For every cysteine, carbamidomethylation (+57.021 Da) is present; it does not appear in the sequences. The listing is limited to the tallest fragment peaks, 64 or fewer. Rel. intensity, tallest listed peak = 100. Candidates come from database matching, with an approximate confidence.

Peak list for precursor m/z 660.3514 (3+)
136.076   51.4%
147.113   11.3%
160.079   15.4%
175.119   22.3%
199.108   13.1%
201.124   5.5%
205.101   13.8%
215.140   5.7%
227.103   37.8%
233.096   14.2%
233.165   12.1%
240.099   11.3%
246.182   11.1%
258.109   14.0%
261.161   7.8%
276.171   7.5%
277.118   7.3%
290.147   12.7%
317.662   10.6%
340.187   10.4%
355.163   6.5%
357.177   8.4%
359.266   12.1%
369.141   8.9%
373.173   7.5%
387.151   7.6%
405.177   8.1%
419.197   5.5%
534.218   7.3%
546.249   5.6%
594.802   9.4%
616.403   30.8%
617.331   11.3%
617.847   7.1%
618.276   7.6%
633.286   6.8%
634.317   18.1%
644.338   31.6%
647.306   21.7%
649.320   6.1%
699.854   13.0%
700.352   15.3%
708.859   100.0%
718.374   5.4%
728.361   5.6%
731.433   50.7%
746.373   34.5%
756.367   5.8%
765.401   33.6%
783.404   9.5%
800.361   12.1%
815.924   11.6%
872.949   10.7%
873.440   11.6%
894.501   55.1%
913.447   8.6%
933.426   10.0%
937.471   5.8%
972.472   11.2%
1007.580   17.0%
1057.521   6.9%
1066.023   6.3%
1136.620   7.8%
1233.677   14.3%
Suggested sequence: LFEQEVPEIYDGTVIVK
Certainty: very strong
PTMs: none
Molecular formula: C92H143N19O29
Error: +1.2 ppm
Explained intensity: 43%
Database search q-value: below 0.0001
Observed mass: 1978.032 Da
Residues whose order the peaks leave open: L1-F2, E3-E5, G12-V14
Fragment assignments:
136.076	Imm-Y
147.113	y1
233.165	a2
246.182	y2
261.161	b2
340.187	PEI internal
357.177	QEV internal
359.266	y3
369.141	EQE-H2O internal
373.173	DGTV internal
387.151	EQE internal
405.177	FEQ internal
534.218	FEQE internal
616.403	y6
618.276	PEIYD internal
647.306	b5
718.374	a6
728.361	b6-H2O
731.433	y7
746.373	b6
894.501	y8
972.472	b8
1007.580	y9
1136.620	y10
1233.677	y11

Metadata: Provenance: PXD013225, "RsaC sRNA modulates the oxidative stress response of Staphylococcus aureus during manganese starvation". The origin of the sample is Staphylococcus aureus. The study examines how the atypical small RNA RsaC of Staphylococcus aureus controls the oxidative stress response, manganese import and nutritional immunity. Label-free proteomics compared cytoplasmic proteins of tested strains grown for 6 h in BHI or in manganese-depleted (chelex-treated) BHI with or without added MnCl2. Conditions of this sample: material: cytoplasmic proteins; method: label-free nanoLC-MS/MS. Digestion of the proteins employed trypsin.